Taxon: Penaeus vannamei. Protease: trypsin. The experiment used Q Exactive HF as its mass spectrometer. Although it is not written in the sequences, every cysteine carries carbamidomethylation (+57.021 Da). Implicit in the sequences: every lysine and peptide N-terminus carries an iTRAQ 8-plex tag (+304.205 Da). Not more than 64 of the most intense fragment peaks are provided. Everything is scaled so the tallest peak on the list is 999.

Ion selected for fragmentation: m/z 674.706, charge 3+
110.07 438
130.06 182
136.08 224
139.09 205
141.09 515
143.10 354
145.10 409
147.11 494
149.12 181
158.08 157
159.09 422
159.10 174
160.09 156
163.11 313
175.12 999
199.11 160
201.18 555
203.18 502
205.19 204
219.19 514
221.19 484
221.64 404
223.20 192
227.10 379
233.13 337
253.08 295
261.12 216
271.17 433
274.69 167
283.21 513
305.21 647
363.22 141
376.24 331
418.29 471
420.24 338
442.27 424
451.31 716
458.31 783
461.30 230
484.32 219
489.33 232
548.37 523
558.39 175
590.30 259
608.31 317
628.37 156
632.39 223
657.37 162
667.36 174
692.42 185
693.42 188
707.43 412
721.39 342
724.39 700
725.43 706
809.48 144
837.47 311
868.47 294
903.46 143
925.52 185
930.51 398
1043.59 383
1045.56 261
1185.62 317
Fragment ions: [(175.12, "y1"), (628.37, "y6"), (725.43, "y7"), (363.22, "y7 2+"), (925.52, "y9"), (1185.62, "y11"), (667.36, "b3"), (724.39, "b4"), (837.47, "b5"), (271.17, "y2-NH3"), (707.43, "y7-H2O"), (809.48, "a5"), (136.08, "imm(Y)")]
Top candidate: SFQGIPYAEPPVGSLR (likely)